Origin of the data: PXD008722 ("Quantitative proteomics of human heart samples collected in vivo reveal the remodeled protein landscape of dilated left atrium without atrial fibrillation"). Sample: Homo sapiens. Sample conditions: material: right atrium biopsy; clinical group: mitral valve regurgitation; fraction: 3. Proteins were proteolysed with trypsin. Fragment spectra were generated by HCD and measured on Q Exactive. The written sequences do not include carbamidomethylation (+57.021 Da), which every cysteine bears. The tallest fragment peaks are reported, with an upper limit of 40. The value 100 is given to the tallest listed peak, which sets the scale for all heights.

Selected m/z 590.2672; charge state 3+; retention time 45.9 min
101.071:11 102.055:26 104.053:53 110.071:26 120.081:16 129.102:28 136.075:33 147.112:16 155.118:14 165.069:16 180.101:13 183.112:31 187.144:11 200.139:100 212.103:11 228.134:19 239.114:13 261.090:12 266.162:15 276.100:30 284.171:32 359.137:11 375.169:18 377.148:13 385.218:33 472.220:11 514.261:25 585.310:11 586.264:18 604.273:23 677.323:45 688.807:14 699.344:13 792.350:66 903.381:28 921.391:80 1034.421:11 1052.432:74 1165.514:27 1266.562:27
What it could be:
#1 NLM[Oxidation]QTLMEDYETHK	0.99
Molecular formula: C74H117N19O27S2 | Calculated monoisotopic mass: 1767.7808 Da | Precursor error: -0.6 ppm | Explained intensity: 87% | Backbone bonds with an ion: 12 of 13 | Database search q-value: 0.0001 | Taxon: Homo sapiens
Fragment matches: 147.112 [y1], 284.171 [y2], 385.218 [y3], 514.261 [y4], 677.323 [y5], 792.350 [y6], 921.391 [y7], 1052.432 [y8], 1165.514 [y9], 1266.562 [y10], 228.134 [b2], 375.169 [b3], 604.273 [b5], 129.102 [y1-H2O], 266.162 [y2-H2O], 903.381 [y7-H2O], 1034.421 [y8-H2O], 688.807 [y11-H2O(2+)], 586.264 [b5-H2O], 699.344 [b6-H2O], 200.139 [a2], 239.114 [int TH], 261.090 [int ME], 276.100 [int M[Oxidation]Q], 359.137 [int M[Oxidation]QT-H2O], 377.148 [int M[Oxidation]QT], 101.071 [immonium Q], 102.055 [immonium E], 104.053 [immonium M], 110.071 [immonium H], 136.075 [immonium Y]